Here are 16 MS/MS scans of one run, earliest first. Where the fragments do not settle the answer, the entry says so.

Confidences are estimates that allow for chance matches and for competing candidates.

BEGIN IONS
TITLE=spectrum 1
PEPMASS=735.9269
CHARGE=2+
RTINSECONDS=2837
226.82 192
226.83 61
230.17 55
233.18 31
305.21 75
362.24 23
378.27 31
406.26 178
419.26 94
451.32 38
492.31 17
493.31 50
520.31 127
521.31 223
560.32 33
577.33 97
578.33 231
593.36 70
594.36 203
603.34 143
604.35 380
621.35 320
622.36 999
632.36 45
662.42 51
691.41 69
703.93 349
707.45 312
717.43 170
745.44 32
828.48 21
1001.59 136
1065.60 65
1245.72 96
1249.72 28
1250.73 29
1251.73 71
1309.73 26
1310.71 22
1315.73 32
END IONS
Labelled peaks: y1 +K(+304.21) at 451.32 | y6 at 1065.60 | b1 +(+304.21)-T at 406.26 | b3 +PE at 632.36 | b4 +L at 745.44 | y3-CH4SO at 662.42 | y6-CH4SO at 1001.59 | b5-CH4SO at 828.48 | a1 at 378.27 | precursor-CH4SO^2 at 703.93 | tag ion at 305.21
What it could be:
* (+304.21)-TPELM(+15.99)QK(+304.21) [fairly high]
Modifications: a TMTpro tag on the N-terminus, oxidation on M5 and a TMTpro tag on K7; Mass error: -1.1 ppm; Order not fixed by the main ion series: P2-E3, M5-Q6

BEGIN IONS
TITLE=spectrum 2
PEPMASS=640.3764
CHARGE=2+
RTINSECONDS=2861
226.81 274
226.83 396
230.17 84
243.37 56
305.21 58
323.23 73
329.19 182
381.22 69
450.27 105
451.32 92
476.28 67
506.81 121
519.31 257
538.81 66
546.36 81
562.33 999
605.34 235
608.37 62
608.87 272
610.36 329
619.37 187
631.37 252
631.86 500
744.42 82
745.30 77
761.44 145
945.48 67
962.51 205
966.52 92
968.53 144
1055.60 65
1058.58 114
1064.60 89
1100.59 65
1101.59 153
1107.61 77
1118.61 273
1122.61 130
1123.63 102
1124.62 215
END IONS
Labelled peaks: y3 +PGR at 329.19 | y6 +YLR at 761.44 | y6^2 at 381.22 | b2 +(+304.21)-VD at 519.31 | b5^2 +YLR at 476.28 | y6-NH3 at 744.42 | precursor-H2O^2 at 631.37 | precursor-NH3^2 at 631.86 | tag ion at 305.21
What it could be:
* (+304.21)-VDYLRPGR [medium]

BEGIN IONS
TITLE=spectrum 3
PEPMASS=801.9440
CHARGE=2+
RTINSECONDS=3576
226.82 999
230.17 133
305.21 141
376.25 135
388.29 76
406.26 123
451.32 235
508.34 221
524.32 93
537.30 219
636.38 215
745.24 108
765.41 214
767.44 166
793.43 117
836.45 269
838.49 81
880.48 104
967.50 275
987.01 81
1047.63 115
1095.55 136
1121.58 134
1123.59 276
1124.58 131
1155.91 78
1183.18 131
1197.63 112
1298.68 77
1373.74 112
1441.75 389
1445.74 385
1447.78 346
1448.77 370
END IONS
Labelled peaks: y1 +K(+304.21) at 451.32 | y2 +G at 508.34 | y4 +MQ at 767.44 | y5 +A at 838.49 | y8 +MVE at 1197.63 | b1 +(+304.21)-T at 406.26 | b2 +M at 537.30 | b3 +V at 636.38 | b4 +E at 765.41 | b5 +A at 836.45 | b6 +M at 967.50 | b7 +Q at 1095.55 | precursor-NH3^2 at 793.43 | tag ion at 305.21
What it could be:
* (+304.21)-TMVEAMQGK(+304.21) [high]
Modifications: a TMTpro tag on the N-terminus and a TMTpro tag on K9; Mass error: -2.0 ppm; Order not fixed by the main ion series: none

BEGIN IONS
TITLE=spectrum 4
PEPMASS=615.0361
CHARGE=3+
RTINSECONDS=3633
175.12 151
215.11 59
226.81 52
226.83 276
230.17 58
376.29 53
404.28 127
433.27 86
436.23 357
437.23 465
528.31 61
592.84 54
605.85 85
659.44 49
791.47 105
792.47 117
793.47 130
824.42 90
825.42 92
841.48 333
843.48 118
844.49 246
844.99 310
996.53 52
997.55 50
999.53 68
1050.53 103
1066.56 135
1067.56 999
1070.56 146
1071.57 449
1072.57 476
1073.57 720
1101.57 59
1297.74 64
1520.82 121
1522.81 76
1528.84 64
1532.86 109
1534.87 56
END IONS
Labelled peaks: y1 +R at 175.12 | y6^2 at 528.31 | y7^2 +E at 592.84 | y8 +L at 1297.74 | b1 +(+304.21)-Q at 433.27 | b3 +IL at 659.44
What it could be:
* (+304.21)-QILEGVEYK(+304.21)R [fairly high]
Modifications: a TMTpro tag on the N-terminus and a TMTpro tag on K9; Mass error: +0.2 ppm; Order not fixed by the main ion series: G5-K9

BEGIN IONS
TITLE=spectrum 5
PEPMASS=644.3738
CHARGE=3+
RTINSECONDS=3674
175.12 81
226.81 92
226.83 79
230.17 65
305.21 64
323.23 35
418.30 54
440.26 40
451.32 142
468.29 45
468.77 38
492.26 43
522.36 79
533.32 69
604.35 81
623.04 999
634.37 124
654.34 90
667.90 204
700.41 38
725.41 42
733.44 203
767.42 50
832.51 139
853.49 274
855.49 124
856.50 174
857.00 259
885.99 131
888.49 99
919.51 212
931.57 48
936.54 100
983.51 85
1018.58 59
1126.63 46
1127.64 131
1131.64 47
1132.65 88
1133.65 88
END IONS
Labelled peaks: y1 +R at 175.12 | b1 +(+304.21)-L at 418.30 | b2 +D at 533.32 | b3 +T at 634.37 | b4 +V at 733.44 | b5 +V at 832.51 | b6 +V at 931.57 | y4-CH4SO at 468.29 | y8-CH4SO at 936.54 | y8-NH3 at 983.51 | y8-NH3^2 at 492.26 | precursor-CH4SO^3 at 623.04 | tag ion at 305.21
What it could be:
* (+304.21)-LDTVVVPTNRPM(+15.99)IR [high]
Modifications: a TMTpro tag on the N-terminus and oxidation on M12; Mass error: +0.1 ppm; Order not fixed by the main ion series: P7-I13

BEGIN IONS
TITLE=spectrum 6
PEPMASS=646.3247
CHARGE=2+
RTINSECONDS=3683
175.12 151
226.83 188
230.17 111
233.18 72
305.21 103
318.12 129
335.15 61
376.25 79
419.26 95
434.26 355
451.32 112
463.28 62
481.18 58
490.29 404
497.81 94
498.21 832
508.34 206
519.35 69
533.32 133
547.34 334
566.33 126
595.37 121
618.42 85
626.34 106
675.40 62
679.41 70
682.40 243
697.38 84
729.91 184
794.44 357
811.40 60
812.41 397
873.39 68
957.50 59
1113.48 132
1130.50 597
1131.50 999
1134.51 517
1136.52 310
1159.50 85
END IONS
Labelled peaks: y1 +R at 175.12 | y2 +C(+57.02) at 335.15 | y3 +Y at 498.21 | y6 +FLD at 873.39 | b1 +(+304.21)-N at 419.26 | b2 +F at 566.33 | b3 +L at 679.41 | b4 +D at 794.44 | b5 +Y at 957.50 | y2-NH3 at 318.12 | y3-NH3 at 481.18 | tag ion at 305.21
What it could be:
* (+304.21)-NFLDYC(+57.02)R [high]
Modifications: a TMTpro tag on the N-terminus and carbamidomethylation on C6; Mass error: -0.2 ppm; Order not fixed by the main ion series: none

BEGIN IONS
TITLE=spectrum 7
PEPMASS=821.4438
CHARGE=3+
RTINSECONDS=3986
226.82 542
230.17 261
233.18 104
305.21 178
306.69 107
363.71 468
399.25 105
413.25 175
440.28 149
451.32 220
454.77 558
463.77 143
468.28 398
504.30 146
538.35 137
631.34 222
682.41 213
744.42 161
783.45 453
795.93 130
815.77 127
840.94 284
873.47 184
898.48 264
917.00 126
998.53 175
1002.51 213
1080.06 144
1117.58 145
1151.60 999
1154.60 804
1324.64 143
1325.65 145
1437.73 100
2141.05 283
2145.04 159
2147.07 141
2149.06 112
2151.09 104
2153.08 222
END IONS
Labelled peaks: y12 at 1324.64 | y13 +I at 1437.73 | b3^2 +(+304.21)-LGH at 306.69 | b4^2 +N at 363.71 | b5^2 +V at 413.25 | b6^2 +T at 463.77 | b6-H2O^2 at 454.77 | b7-H2O^2 at 504.30 | precursor-NH3^3 at 815.77 | tag ion at 305.21 | y12 M+1 at 1325.65
What it could be:
* (+304.21)-LGHNVTVISESGINTYAQVR [fairly high]
Modifications: a TMTpro tag on the N-terminus; Mass error: -6.3 ppm; Order not fixed by the main ion series: L1-H3, S9-R20

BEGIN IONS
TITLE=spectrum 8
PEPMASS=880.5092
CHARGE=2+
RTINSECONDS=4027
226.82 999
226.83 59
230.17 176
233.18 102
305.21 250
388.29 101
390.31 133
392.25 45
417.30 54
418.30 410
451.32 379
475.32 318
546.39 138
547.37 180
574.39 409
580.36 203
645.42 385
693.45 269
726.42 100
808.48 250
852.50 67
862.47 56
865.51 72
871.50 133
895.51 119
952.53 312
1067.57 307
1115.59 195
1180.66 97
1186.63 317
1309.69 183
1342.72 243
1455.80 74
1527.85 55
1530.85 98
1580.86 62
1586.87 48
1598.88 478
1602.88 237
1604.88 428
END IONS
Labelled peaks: y1 +K(+304.21) at 451.32 | y2 +E at 580.36 | y3 +L at 693.45 | y5 +SD at 895.51 | y7 +YG at 1115.59 | y8 +A at 1186.63 | y10 +GV at 1342.72 | b1 +(+304.21)-L at 418.30 | b2 +G at 475.32 | b3 +V at 574.39 | b4 +A at 645.42 | b6 +YG at 865.51 | b8 +SD at 1067.57 | b9 +L at 1180.66 | b10 +E at 1309.69 | a1 at 390.31 | a3 at 546.39 | precursor-H2O^2 at 871.50 | tag ion at 305.21
What it could be:
* (+304.21)-LGVAYGSDLEK(+304.21) [high]
Modifications: a TMTpro tag on the N-terminus and a TMTpro tag on K11; Mass error: +1.4 ppm; Order not fixed by the main ion series: Y5-G6, S7-D8

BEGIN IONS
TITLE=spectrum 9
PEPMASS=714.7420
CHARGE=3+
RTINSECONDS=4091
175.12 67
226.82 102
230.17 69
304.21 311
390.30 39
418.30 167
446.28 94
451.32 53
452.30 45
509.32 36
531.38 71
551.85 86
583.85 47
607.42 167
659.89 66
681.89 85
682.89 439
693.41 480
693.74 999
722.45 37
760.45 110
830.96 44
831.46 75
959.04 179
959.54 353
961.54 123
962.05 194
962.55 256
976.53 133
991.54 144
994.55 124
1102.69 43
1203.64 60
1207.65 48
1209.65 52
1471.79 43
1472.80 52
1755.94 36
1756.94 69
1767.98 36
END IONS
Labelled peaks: y1 +R at 175.12 | y2 +K(+304.21) at 607.42 | y2^2 at 304.21 | y3 +D at 722.45 | y7^2 at 583.85 | b1 +(+304.21)-L at 418.30 | b2 +L at 531.38 | b4 +ND at 760.45 | b6 +TD at 976.53 | y7-CH4SO at 1102.69 | y7-CH4SO^2 at 551.85 | b11-CH4SO at 1471.79 | a1 at 390.30 | precursor-CH4SO^3 at 693.41 | precursor-CH4SO^3 M+1 at 693.74 | b11-CH4SO M+1 at 1472.80
What it could be:
* (+304.21)-LLNDTDM(+15.99)AIIDK(+304.21)R [high]
Modifications: a TMTpro tag on the N-terminus, oxidation on M7 and a TMTpro tag on K12; Mass error: +1.4 ppm; Order not fixed by the main ion series: N3-D4, T5-D6, M7-I10

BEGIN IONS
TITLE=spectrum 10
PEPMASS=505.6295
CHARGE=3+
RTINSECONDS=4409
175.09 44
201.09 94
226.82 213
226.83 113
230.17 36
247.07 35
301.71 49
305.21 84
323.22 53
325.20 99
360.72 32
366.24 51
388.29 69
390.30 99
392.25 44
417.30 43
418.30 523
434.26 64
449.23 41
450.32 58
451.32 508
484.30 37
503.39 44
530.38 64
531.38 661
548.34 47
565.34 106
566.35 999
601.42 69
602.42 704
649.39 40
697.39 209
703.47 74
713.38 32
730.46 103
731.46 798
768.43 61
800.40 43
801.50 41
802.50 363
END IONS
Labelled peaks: y1 +K(+304.21) at 451.32 | y2 +D at 566.35 | y3 +M(+15.99) at 713.38 | b1 +(+304.21)-L at 418.30 | b2 +I at 531.38 | b3 +A at 602.42 | b4 +E at 731.46 | b5 +A at 802.50 | y2-H2O at 548.34 | y3-CH4SO at 649.39 | a1 at 390.30 | a2 at 503.39 | a4 at 703.47 | precursor-CH4SO^3 at 484.30 | int. AE at 201.09 | tag ion at 305.21
What it could be:
* (+304.21)-LIAEAM(+15.99)DK(+304.21) [high]
Modifications: a TMTpro tag on the N-terminus, oxidation on M6 and a TMTpro tag on K8; Mass error: -0.3 ppm; Order not fixed by the main ion series: none

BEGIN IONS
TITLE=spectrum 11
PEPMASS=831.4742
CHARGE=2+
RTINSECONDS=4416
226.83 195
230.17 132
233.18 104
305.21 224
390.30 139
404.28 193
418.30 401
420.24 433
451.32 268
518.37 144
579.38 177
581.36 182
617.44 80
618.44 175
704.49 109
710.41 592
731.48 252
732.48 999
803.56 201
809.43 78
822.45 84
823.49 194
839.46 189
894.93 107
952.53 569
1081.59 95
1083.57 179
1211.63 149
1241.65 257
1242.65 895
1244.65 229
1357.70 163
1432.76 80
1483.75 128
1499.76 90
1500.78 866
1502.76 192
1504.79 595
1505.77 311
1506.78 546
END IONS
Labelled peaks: y1 +K(+304.21) at 451.32 | y2 +Q at 579.38 | y4 +EM at 839.46 | y6 +EL at 1081.59 | y7 +Y at 1244.65 | b1 +(+304.21)-L at 418.30 | b2 +Y at 581.36 | b3 +E at 710.41 | b4 +L at 823.49 | b5 +E at 952.53 | b6 +M at 1083.57 | b7 +Q at 1211.63 | a1 at 390.30 | tag ion at 305.21
What it could be:
* (+304.21)-LYELEMQK(+304.21) [high]
Modifications: a TMTpro tag on the N-terminus and a TMTpro tag on K8; Mass error: -1.0 ppm; Order not fixed by the main ion series: none

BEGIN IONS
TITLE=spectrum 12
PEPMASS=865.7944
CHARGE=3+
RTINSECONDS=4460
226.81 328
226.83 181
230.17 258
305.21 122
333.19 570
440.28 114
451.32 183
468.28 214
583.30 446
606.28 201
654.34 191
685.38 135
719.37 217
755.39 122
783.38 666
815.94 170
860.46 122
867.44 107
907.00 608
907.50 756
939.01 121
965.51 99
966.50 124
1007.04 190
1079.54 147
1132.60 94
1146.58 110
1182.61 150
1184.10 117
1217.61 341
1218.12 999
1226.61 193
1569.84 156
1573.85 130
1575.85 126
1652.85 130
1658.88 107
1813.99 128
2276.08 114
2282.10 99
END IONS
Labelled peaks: y3 +SAR at 333.19 | y6 +GTD at 606.28 | y7 +I at 719.37 | y9 +VF at 965.51 | y10 +N at 1079.54 | y11 +F at 1226.61 | y14^2 +PGK(+304.21) at 907.00 | y16^2 +AE at 1007.04 | b1 +(+304.21)-Y at 468.28 | b2 +D at 583.30 | b3 +A at 654.34 | b4 +E at 783.38 | b7^2 +PGK(+304.21) at 685.38 | b9^2 +FN at 815.94 | b11^2 +VF at 939.01 | a1 at 440.28 | a4 at 755.39 | tag ion at 305.21 | y14^2 M+1 at 907.50
What it could be:
* (+304.21)-YDAEPGK(+304.21)FNVFIGTDSAR [high]
Modifications: a TMTpro tag on the N-terminus and a TMTpro tag on K7; Mass error: -0.5 ppm; Order not fixed by the main ion series: P5-K7, V10-F11, G13-D15, S16-R18

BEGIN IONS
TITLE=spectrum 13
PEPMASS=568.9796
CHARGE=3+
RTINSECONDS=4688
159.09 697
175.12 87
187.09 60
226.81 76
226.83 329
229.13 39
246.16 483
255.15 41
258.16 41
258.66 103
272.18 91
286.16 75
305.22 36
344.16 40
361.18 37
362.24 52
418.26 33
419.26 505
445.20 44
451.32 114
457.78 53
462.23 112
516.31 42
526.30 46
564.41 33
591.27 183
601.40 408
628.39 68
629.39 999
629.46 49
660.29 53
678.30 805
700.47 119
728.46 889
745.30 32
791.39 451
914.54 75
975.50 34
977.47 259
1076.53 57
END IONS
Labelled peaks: y1 +R at 175.12 | y2 +A at 246.16 | y3 +D at 361.18 | y4 +T at 462.23 | y5 +E at 591.27 | y6 +S at 678.30 | y7 +I at 791.39 | y8 +W at 977.47 | y9 +V at 1076.53 | b1 +(+304.21)-G at 362.24 | b2 +G at 419.26 | b3 +P at 516.31 | b4 +I at 629.39 | b5 +V at 728.46 | b6 +W at 914.54 | y2-NH3 at 229.13 | y3-NH3 at 344.16 | y4-NH3 at 445.20 | y6-H2O at 660.29 | a4 at 601.40 | a5 at 700.47 | int. VW-CO at 258.16 | int. VW at 286.16 | immonium W at 159.09 | tag ion at 305.22
What it could be:
* (+304.21)-GGPIVWISETDAR [high]
Modifications: a TMTpro tag on the N-terminus; Mass error: +0.1 ppm; Order not fixed by the main ion series: none

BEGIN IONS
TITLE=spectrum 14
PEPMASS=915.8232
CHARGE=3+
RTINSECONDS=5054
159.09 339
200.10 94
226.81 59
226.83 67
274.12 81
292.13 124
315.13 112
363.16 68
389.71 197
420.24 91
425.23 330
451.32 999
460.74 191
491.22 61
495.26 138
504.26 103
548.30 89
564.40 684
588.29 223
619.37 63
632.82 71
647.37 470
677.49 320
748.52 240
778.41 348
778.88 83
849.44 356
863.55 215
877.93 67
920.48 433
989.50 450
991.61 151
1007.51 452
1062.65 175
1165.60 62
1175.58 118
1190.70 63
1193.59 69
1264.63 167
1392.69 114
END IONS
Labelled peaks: y1 +K(+304.21) at 451.32 | y2 +I at 564.40 | y3 +L at 677.49 | y4 +A at 748.52 | y5 +D at 863.55 | y6 +Q at 991.61 | y7 +A at 1062.65 | y8 +Q at 1190.70 | b1 +(+304.21)-D at 420.24 | b3 +AG at 548.30 | b4 +V at 647.37 | b5 +M at 778.41 | b6 +A at 849.44 | b7 +A at 920.48 | b8 +S at 1007.51 | b9 +W at 1193.59 | b10 +A at 1264.63 | b11 +Q at 1392.69 | b8-H2O at 989.50 | b9-H2O at 1175.58 | a4 at 619.37 | a9 at 1165.60 | int. AQ at 200.10 | int. SW at 274.12 | int. QY at 292.13 | int. AQD at 315.13 | int. AQY at 363.16 | int. AQYQ at 491.22 | immonium W at 159.09
What it could be:
* (+304.21)-DAGVMAASWAQYQAQDALIK(+304.21) [high]
Modifications: a TMTpro tag on the N-terminus and a TMTpro tag on K20; Mass error: +0.9 ppm; Order not fixed by the main ion series: A2-G3

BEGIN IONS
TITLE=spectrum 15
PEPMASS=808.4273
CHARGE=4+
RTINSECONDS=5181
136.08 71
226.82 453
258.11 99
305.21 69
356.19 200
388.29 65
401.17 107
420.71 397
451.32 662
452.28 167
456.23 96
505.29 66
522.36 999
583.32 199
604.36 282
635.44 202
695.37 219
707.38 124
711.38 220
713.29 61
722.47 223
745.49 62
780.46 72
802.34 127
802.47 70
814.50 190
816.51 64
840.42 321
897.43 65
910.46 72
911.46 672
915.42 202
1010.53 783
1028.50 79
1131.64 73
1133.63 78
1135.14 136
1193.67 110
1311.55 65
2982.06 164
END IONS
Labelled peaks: y1 +K(+304.21) at 451.32 | y2 +A at 522.36 | y3 +I at 635.44 | y4 +S at 722.47 | y9 at 1193.67 | b1 +(+304.21)-F at 452.28 | b2 +M at 583.32 | b3 +Q at 711.38 | b4 +E at 840.42 | b5 +A at 911.46 | b6 +V at 1010.53 | int. QE at 258.11 | int. GLDD at 401.17 | tag ion at 305.21
What it could be:
* (+304.21)-FMQEAVPEGTGAM(+15.99)AAIIGLDDASIAK(+304.21) [fairly high]
Modifications: a TMTpro tag on the N-terminus, oxidation on M13 and a TMTpro tag on K26; Mass error: -1.8 ppm; Order not fixed by the main ion series: P7-I17, G18-A22

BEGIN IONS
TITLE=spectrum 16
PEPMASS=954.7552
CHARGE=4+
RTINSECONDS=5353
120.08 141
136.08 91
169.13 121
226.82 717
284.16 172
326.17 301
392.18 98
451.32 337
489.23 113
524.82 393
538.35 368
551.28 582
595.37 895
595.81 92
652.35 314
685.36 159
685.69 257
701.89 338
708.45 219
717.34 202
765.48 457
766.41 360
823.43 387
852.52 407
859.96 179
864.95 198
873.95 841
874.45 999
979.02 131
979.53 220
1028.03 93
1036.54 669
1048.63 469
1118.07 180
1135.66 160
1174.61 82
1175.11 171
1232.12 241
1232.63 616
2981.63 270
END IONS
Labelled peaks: y1 +K(+304.21) at 451.32 | y2 +S at 538.35 | y3 +G at 595.37 | y4 +L at 708.45 | y5 +G at 765.48 | y8 +PVS at 1048.63 | y8^2 at 524.82 | y9 +S at 1135.66 | b2 +(+304.21)-MD at 551.28 | b8^2 at 595.81 | b9^2 +L at 652.35 | b10^2 +V at 701.89 | b11^2 +E at 766.41 | b12^2 +N at 823.43 | b13^2 +T at 873.95 | b15^2 +PI at 979.02 | b16^2 +D at 1036.54 | b17^2 +Y at 1118.07 | b18^2 +L at 1174.61 | b19^2 +D at 1232.12 | b13-H2O^2 at 864.95 | b16-NH3^2 at 1028.03 | int. SPV at 284.16 | int. PID at 326.17 | int. IDY at 392.18 | int. PIDY at 489.23 | int. PIDYLD at 717.34 | immonium F at 120.08 | immonium Y at 136.08 | b13^2 M+1 at 874.45 | b15^2 M+1 at 979.53 | b18^2 M+1 at 1175.11 | b19^2 M+1 at 1232.63
What it could be:
* (+304.21)-MDPARDTVLVENTPIDYLDFASPVSGLGSK(+304.21) [high]
Modifications: a TMTpro tag on the N-terminus and a TMTpro tag on K30; Mass error: -0.8 ppm; Order not fixed by the main ion series: M1-D2, P3-V8, P14-I15, F20-A21, P23-S25

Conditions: Protease: trypsin. MS instrument: Orbitrap Fusion Lumos.